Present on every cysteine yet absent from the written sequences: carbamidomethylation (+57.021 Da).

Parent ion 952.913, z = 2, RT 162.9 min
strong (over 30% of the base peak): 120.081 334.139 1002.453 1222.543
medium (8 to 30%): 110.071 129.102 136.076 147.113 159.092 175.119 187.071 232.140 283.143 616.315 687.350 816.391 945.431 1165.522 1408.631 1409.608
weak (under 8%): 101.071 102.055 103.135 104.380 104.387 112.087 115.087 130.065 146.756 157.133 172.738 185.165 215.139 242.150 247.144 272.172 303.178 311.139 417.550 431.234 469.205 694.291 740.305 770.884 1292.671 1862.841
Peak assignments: 175.119 y1, 232.140 y2, 303.178 y3, 431.234 y4, 616.315 y6, 687.350 y7, 816.391 y8, 945.431 y9, 1002.453 y10, 1165.522 y11, 1222.543 y12, 1408.631 y13, 187.071 b2, 334.139 b3, 740.305 b6, 283.143 int FY-CO, 311.139 int FY, 101.071 imm(Q), 102.055 imm(E), 112.087 imm(R-NH3), 120.081 imm(F), 136.076 imm(Y), 159.092 imm(W)
Suggested sequence: ADFYWGYGEEAGQQAGR (confidence 0.99)
Mods: none
Matched intensity: 74%
Protein match: peptidoglycan lytic exotransglycosylase (L490_4448, A0ABR4RLH4)
Organism: Bordetella bronchiseptica
Measured neutral mass: 1903.811 Da
Stretches of unproven order: A1-D2, G12-Q13

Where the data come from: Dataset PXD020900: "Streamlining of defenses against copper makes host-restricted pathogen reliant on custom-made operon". The sample was taken from Bordetella bronchiseptica. The sample: material: cells; medium: Stainer-Scholte medium. The peptides come from proteins digested with trypsin. The data come from Q Exactive.